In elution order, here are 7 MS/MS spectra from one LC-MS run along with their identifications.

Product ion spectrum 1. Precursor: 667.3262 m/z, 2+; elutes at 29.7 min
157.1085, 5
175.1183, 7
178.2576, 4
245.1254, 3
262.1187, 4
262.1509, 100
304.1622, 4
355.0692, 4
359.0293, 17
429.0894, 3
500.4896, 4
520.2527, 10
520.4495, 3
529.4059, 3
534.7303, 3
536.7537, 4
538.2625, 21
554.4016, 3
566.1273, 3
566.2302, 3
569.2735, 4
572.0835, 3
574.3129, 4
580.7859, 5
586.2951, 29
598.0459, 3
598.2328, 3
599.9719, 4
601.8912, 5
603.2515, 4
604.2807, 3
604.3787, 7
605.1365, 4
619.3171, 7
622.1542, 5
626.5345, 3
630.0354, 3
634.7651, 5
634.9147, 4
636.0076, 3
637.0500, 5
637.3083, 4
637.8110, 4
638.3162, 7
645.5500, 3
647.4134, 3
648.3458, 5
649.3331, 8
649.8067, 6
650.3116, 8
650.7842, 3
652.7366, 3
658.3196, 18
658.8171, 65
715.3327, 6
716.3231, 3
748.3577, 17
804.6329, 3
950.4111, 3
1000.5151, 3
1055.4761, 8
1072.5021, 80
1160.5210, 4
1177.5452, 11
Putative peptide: RNLSDEKNDSR (confidence 0.99)
Modified residues: none; Measured neutral mass: 1332.638 Da
Fragment annotation: 157.1085: y1-18, 175.1183: y1, 245.1254: y2-17, 262.1509: y2, 536.7537: b9^2, 569.2735: b5-17, 586.2951: b5, 619.3171: y5, 658.3196: parent-18^2, 658.8171: parent-17^2, 715.3327: b6, 748.3577: y6, 950.4111: y8, 1055.4761: b9-17, 1072.5021: b9, 1160.5210: y10-17, 1177.5452: y10

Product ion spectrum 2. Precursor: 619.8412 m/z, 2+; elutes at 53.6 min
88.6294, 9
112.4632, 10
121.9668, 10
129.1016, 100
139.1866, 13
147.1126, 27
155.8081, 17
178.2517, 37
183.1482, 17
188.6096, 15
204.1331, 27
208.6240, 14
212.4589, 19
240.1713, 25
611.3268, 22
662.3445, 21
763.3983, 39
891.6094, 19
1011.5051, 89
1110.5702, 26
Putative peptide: KVTFTGSTNVGK (confidence 0.99)
Modified residues: none; Measured neutral mass: 1237.668 Da
Fragment annotation: 129.1016: y1-18, 147.1126: y1, 204.1331: y2, 611.3268: parent-17^2, 662.3445: y7, 763.3983: y8, 1011.5051: y10, 1110.5702: y11

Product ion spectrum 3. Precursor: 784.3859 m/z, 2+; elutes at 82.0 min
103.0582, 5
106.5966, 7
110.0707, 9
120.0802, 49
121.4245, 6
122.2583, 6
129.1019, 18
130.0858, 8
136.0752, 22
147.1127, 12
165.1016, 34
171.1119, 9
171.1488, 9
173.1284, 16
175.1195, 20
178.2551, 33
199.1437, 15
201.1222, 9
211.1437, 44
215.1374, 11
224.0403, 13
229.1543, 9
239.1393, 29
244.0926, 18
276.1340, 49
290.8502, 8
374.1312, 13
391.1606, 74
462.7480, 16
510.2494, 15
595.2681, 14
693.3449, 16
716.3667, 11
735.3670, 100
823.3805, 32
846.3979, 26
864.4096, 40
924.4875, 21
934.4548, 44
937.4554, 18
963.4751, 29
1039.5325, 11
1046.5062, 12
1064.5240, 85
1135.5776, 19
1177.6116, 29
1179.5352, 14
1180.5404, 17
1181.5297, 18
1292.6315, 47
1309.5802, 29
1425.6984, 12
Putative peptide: FQDITVEPQSFEK (confidence 0.99)
Modified residues: none; Measured neutral mass: 1566.757 Da
Fragment annotation: 120.0802: imm F, 129.1019: y1-18, 130.0858: y1-17, 147.1127: y1, 173.1284: internal TV-28, 201.1222: internal TV, 215.1374: internal IT, 244.0926: internal QD, 276.1340: b2, 374.1312: b3-17, 391.1606: b3, 735.3670: y6, 846.3979: y7-18, 864.4096: y7, 963.4751: y8, 1046.5062: y9-18, 1064.5240: y9, 1177.6116: y10

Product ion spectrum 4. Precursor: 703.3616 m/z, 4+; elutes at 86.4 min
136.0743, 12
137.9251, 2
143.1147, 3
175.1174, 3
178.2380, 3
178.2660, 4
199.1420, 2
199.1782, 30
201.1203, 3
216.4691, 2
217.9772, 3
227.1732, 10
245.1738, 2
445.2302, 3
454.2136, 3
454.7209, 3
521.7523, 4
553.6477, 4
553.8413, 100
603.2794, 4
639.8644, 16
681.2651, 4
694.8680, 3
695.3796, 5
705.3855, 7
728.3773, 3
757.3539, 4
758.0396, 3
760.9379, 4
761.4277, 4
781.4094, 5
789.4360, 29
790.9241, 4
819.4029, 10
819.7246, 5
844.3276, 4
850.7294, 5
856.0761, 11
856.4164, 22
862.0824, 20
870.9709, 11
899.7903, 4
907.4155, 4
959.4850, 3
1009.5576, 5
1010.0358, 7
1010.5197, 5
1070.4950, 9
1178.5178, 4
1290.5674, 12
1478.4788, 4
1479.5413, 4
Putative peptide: LIENADHNYYGIEGDPNALGLPIRR (confidence 0.90)
Modified residues: none; Measured neutral mass: 2809.417 Da
Fragment annotation: 136.0743: imm Y, 175.1174: y1, 199.1782: a2, 227.1732: b2, 454.2136: b8^2, 553.8413: y10^2, 639.8644: y12^2, 695.3796: y13-18^2, 760.9379: y14^2, 789.4360: y15^2, 862.0824: y23^3, 870.9709: y16^2, 899.7903: y24^3, 907.4155: b8, 1070.4950: b9, 1290.5674: b11

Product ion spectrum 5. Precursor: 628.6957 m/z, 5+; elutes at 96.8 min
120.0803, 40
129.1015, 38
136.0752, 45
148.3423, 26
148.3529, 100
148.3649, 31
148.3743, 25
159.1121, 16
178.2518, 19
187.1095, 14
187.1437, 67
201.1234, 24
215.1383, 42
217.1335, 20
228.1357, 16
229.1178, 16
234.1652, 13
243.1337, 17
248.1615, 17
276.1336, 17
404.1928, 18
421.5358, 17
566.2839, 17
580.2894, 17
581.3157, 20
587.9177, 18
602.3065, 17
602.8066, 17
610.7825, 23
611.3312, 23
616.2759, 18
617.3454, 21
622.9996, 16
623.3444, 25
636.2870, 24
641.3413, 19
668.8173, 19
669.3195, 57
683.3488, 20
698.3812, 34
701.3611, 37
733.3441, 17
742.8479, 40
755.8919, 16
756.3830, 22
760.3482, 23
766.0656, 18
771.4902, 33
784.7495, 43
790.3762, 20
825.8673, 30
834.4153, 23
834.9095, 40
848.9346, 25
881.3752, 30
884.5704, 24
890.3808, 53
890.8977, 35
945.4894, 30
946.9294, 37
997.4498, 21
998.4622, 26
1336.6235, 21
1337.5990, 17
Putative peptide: LKDWSAPFNSTIEMTFHESQEFHETK (confidence 0.90)
Modified residues: none; Measured neutral mass: 3138.442 Da
Fragment annotation: 120.0803: imm F, 129.1015: y1-18, 248.1615: y2, 636.2870: y10^2, 669.3195: b17^3, 683.3488: b6-18, 701.3611: b6, 760.3482: y12^2, 790.3762: y6, 825.8673: y13^2, 881.3752: y14-18^2, 890.3808: y14^2, 945.4894: b8, 946.9294: y15^2, 997.4498: y16^2, 998.4622: b25^3

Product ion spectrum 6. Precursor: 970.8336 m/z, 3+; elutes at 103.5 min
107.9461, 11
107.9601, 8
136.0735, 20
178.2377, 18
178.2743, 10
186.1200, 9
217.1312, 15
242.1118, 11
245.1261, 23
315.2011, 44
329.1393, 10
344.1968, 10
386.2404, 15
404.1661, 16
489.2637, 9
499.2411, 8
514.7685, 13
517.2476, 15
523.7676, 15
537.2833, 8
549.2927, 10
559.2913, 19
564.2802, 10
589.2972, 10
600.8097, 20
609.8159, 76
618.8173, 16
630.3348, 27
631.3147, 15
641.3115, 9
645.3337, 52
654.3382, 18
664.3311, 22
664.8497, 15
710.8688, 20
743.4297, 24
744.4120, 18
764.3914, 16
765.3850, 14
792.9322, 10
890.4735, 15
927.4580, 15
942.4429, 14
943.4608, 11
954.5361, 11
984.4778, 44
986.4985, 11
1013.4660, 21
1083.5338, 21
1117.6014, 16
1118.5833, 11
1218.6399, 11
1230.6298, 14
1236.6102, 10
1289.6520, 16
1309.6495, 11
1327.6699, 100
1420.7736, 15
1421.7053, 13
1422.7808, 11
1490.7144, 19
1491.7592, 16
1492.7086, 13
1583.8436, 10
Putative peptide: EHHLIIFSSATALYPFVGYSQYAPAK (confidence 0.99)
Modified residues: none; Measured neutral mass: 2909.479 Da
Fragment annotation: 136.0735: imm Y, 217.1312: internal PF-28, 245.1261: internal PF, 315.2011: y3, 344.1968: internal PFV, 386.2404: y4, 404.1661: b3, 489.2637: b8^2, 499.2411: b4-18, 517.2476: b4, 523.7676: b9-18^2, 549.2927: y5, 559.2913: b10-18^2, 564.2802: internal PFVGY, 609.8159: b11-18^2, 618.8173: b11^2, 630.3348: b5, 645.3337: b12-18^2, 654.3382: b12^2, 664.3311: y12^2, 710.8688: b13^2, 743.4297: b6, 764.3914: y7, 890.4735: b7, 927.4580: y8, 984.4778: y9, 1083.5338: y10, 1218.6399: b11-18, 1230.6298: y11, 1289.6520: b12-18, 1309.6495: y12-18, 1327.6699: y12, 1420.7736: b13, 1490.7144: y13, 1583.8436: b14

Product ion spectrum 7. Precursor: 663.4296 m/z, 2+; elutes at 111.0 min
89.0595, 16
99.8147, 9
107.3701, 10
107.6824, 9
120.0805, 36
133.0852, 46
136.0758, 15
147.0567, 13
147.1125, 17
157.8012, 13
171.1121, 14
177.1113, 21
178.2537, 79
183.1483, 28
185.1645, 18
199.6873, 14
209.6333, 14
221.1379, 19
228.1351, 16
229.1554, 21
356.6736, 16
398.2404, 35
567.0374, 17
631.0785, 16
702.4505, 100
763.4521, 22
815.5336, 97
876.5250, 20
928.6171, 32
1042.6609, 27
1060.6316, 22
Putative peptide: IGLNLITILISR (confidence 0.90)
Modified residues: none; Measured neutral mass: 1324.845 Da
Fragment annotation: 171.1121: b2, 398.2404: b4, 702.4505: y6, 815.5336: y7, 928.6171: y8, 1042.6609: y9

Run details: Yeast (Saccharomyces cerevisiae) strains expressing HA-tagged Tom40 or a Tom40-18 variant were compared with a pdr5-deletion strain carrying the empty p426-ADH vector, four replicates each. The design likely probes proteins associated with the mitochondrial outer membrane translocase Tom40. The sample: organism: Saccharomyces cerevisiae. Proteolysis was carried out with trypsin. Fragmented by HCD.